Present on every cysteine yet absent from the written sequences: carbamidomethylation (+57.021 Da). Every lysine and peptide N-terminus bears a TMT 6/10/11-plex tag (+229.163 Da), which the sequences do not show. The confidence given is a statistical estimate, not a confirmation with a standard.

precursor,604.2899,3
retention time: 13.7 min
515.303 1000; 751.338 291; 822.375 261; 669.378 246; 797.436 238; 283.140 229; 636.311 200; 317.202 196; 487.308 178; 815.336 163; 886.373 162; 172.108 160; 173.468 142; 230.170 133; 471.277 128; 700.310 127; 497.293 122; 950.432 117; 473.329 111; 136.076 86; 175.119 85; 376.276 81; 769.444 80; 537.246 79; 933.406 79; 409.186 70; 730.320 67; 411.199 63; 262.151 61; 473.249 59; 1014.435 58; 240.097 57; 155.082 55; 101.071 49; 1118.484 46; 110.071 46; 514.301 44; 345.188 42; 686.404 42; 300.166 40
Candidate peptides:
#1 SPTPGQQADYQM[Oxidation]SR: 99%
Mods: oxidation on M12
Molecular formula: C72[13C]4H120N21[15N]O27S
Precursor error: -2.2 ppm
Share of listed intensity explained: 81%
Backbone bonds with an ion: 11 of 13
From protein: Amidophosphoribosyltransferase-like protein (CTHT_0065840, G0SGC6)
Protein's organism: Chaetomium thermophilum
Measured neutral mass: 1809.848 Da
Residues the ladder does not order: P2-T3, P4-G5
Fragment assignments:
mz,ion
515.303,b3
751.338,y6-CH4SO
822.375,y7-CH4SO
669.378,b5
797.436,b6
283.140,PGQ internal
636.311,y5-CH4SO
317.202,b1
487.308,a3
815.336,y6
886.373,y7
230.170,tag ion
700.310,y5
497.293,b3-H2O
950.432,y8-CH4SO
136.076,imm Y
175.119,y1
769.444,a6
537.246,y4
409.186,y3
411.199,PGQQ internal
262.151,y2
473.249,y4-CH4SO
1014.435,y8
155.082,PG internal
101.071,imm Q
345.188,y3-CH4SO

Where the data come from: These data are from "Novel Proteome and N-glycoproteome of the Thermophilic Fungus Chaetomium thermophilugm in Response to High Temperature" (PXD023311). Organism(s): Thermochaetoides thermophila. Recorded for this sample: strain: CGMCC 3.17990; material: mycelium; medium: CCM medium; time: 3 days growth; temperature: 30, 50 and 55 °C mixed in one TMT set; fraction: 4. Digestion was done with trypsin. The fragmentation method was HCD, and the measurements were made on Q Exactive Plus.